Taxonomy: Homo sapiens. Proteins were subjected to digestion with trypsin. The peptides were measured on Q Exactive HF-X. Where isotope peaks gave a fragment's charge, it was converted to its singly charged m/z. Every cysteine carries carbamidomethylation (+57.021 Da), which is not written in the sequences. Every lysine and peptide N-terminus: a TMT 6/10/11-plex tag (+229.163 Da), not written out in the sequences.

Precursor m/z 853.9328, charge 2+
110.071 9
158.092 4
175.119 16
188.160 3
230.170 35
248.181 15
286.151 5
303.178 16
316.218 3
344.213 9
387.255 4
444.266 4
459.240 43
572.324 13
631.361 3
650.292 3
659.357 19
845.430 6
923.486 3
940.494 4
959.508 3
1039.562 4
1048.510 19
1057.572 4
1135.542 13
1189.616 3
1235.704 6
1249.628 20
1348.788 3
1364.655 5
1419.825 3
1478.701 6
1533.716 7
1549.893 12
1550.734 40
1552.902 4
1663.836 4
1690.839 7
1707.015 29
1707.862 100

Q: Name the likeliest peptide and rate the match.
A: NDLSPTTVMSEGAR
Estimated probability: 0.99

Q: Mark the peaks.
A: 459.240 b2, 230.170 intact tag, 1048.510 y10, 659.357 b4, 175.119 y1, 303.178 y3, 572.324 b3, 1135.542 y11, 344.213 b1, 286.151 y3-17, 158.092 y1-17, 1039.562 b8-18, 940.494 b7-18, 1057.572 b8, 316.218 a1, 631.361 a4, 650.292 y6

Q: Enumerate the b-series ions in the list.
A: b1, b2, b3, b4 and b8.

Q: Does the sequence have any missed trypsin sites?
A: No missed cleavages.

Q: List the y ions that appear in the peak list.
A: y1, y3, y6, y10 and y11.